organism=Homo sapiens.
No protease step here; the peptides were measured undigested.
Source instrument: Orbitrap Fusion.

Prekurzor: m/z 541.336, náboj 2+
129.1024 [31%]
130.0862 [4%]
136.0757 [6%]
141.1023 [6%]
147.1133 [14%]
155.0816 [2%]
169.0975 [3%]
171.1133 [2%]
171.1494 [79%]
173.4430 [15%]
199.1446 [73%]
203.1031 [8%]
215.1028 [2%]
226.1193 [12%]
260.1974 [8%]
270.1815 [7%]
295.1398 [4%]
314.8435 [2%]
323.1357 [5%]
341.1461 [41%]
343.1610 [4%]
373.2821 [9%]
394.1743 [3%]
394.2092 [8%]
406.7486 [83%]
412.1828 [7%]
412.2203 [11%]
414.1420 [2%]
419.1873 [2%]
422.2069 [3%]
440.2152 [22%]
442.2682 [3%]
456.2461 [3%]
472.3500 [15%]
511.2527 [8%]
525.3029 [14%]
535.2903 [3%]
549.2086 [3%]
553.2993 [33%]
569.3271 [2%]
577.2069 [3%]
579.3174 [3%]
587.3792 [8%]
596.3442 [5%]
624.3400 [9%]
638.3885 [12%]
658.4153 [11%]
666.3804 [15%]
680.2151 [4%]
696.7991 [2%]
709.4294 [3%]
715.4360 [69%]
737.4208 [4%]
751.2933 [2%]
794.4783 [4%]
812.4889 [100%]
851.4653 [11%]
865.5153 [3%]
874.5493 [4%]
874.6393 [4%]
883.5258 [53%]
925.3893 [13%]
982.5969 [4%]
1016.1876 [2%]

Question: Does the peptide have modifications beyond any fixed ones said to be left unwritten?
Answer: No, nothing to report.

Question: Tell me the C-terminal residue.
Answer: K = lysine.

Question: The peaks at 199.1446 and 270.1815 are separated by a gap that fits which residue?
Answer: Delta = 71.0369; match: alanine (A) (residue mass 71.0371).

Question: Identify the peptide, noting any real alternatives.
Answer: VVAPGADVLLK [99%]

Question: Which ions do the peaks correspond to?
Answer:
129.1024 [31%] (y1-H2O+)
130.0862 [4%] (y1-NH3+)
136.0757 [6%] (?)
141.1023 [6%] (int(AP-CO))
147.1133 [14%] (y1+)
155.0816 [2%] (int(PG))
169.0975 [3%] (int(AP))
171.1133 [2%] (int(VA))
171.1494 [79%] (a2+)
173.4430 [15%] (?)
199.1446 [73%] (b2+)
203.1031 [8%] (?)
215.1028 [2%] (int(DV))
226.1193 [12%] (int(APG))
260.1974 [8%] (y2+)
270.1815 [7%] (b3+)
295.1398 [4%] (?)
314.8435 [2%] (?)
323.1357 [5%] (?)
341.1461 [41%] (int(PGAD))
343.1610 [4%] (int(GADV))
373.2821 [9%] (y3+)
394.1743 [3%] (?)
394.2092 [8%] (?)
406.7486 [83%] (y8++)
412.1828 [7%] (?)
412.2203 [11%] (?)
414.1420 [2%] (?)
419.1873 [2%] (?)
422.2069 [3%] (?)
440.2152 [22%] (int(PGADV))
442.2682 [3%] (y9++)
456.2461 [3%] (?)
472.3500 [15%] (y4+)
511.2527 [8%] (?)
525.3029 [14%] (?)
535.2903 [3%] (?)
549.2086 [3%] (?)
553.2993 [33%] (int(PGADVL))
569.3271 [2%] (?)
577.2069 [3%] (?)
579.3174 [3%] (?)
587.3792 [8%] (y5+)
596.3442 [5%] (?)
624.3400 [9%] (?)
638.3885 [12%] (?)
658.4153 [11%] (y6+)
666.3804 [15%] (?)
680.2151 [4%] (?)
696.7991 [2%] (?)
709.4294 [3%] (?)
715.4360 [69%] (y7+)
737.4208 [4%] (?)
751.2933 [2%] (?)
794.4783 [4%] (y8-H2O+)
812.4889 [100%] (y8+)
851.4653 [11%] (?)
865.5153 [3%] (y9-H2O+)
874.5493 [4%] (?)
874.6393 [4%] (?)
883.5258 [53%] (y9+)
925.3893 [13%] (?)
982.5969 [4%] (y10+)
1016.1876 [2%] (?)

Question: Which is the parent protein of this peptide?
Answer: Striated muscle preferentially expressed protein kinase (SPEG, Q15772), residues 732 to 742.

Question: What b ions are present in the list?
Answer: b2 and b3.

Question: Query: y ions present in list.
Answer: y1, y2, y3, y4, y5, y6, y7, y8, y9 and y10.

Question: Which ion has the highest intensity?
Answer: m/z 812.4889 is identified as y8+, representing the last 8 residues (PGADVLLK), charge 1+.